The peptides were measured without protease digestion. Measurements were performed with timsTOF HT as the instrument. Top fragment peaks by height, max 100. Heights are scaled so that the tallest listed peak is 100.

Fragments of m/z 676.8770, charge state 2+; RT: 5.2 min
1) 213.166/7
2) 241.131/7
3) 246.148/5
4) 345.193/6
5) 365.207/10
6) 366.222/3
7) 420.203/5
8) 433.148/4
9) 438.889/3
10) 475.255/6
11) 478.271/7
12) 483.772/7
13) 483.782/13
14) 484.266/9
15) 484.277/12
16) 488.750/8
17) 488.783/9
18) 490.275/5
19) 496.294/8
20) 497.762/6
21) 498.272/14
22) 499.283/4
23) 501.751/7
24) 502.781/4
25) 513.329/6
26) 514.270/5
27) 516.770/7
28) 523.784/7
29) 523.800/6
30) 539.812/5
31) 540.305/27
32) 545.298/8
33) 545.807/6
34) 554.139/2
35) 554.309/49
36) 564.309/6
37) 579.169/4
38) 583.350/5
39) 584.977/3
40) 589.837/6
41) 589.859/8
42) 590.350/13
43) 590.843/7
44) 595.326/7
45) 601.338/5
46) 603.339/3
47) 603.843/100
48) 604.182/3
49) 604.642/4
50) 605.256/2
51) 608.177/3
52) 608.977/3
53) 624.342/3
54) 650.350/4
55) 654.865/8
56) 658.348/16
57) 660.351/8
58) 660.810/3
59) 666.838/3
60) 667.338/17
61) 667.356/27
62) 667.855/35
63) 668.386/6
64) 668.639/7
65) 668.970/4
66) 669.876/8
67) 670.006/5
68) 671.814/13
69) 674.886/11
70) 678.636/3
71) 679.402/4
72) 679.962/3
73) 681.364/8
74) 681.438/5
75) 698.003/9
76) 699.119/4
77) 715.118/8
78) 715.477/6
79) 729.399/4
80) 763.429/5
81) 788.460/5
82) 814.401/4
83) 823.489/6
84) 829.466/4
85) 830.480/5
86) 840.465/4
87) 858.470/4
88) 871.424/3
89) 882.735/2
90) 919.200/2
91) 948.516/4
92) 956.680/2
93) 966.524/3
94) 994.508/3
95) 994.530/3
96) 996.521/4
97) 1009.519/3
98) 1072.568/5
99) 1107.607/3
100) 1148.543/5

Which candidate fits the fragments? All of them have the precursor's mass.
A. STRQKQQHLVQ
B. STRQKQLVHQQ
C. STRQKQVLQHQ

Option A. For the b and y ions, the match counts are 12 for A, 7 for B and 6 for C.

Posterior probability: 98%
Fragment annotation: y2 (246.15); b3 (345.19); b6++ (365.21); b8-H2O++ (488.75); y4 (496.29); b8++ (497.76); b9-H2O++ (545.30); b9++ (554.31); b10-NH3++ (595.33); b5 (601.34); b10++ (603.84); y5 (624.34); prec-H2O++ (667.86); b6 (729.40); a8 (966.52); b8 (994.51); b9 (1107.61)